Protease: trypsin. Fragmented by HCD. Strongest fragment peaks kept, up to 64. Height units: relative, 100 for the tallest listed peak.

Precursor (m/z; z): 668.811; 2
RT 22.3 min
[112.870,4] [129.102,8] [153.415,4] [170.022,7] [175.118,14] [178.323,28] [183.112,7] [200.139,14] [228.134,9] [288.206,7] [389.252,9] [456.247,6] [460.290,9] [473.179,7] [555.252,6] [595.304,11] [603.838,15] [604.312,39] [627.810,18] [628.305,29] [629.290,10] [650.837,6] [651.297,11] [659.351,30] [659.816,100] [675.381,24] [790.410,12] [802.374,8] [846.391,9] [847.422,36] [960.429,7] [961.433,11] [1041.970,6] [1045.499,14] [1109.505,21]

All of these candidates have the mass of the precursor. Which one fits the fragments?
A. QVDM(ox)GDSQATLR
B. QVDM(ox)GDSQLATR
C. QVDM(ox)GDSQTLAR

Best fit: A
Series b and y, matched ions: 10 for A, 8 for B and 8 for C.

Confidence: confident, 99%
Explained peaks:
- 175.12: y1
- 200.14: a2
- 228.13: b2
- 288.21: y2
- 389.25: y3
- 460.29: y4
- 473.18: b4-NH3
- 555.25: y10++
- 659.82: parent-H2O++
- 675.38: y6
- 790.41: y7
- 847.42: y8
- 1045.50: y10-CH4SO
- 1109.51: y10